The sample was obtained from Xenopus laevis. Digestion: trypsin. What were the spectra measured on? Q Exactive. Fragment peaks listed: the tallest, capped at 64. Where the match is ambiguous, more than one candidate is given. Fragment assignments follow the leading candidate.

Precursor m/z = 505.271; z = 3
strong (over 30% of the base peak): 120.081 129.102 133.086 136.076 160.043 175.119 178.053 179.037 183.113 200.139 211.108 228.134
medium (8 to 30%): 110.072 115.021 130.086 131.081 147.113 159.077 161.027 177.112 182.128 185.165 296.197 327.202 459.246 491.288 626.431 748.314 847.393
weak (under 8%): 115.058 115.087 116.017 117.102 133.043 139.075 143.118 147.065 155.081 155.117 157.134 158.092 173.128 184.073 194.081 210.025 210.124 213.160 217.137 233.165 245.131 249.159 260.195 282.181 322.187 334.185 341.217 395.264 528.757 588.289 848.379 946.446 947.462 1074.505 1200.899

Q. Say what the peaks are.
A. 175.12 (y1 +R) | 322.19 (y2 +F) | 459.25 (y3 +H) | 588.29 (y4 +E) | 748.31 (y5 +C(+57.02)) | 847.39 (y6 +V) | 946.45 (y7 +V) | 1074.51 (y8 +Q) | 228.13 (b2 +LN) | 341.22 (b3 +I) | 158.09 (y1-NH3) | 528.76 (y8-H2O++) | 210.12 (b2-H2O) | 211.11 (b2-NH3) | 200.14 (a2) | 327.20 (NIV internal) | 110.07 (Imm-H) | 120.08 (Imm-F) | 133.04 (Imm-C(cam))

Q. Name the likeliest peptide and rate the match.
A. LNIVQVVC(+57.02)EHFR
Confidence: 0.99

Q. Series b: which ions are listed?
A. b2 and b3.

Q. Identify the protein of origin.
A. Chloride intracellular channel protein (clic1.L, Q6GP73), residues 183 to 194; the same sequence is also encoded elsewhere (other genes: 2).

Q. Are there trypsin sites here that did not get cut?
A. None were missed.

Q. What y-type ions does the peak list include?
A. y1, y2, y3, y4, y5, y6, y7 and y8.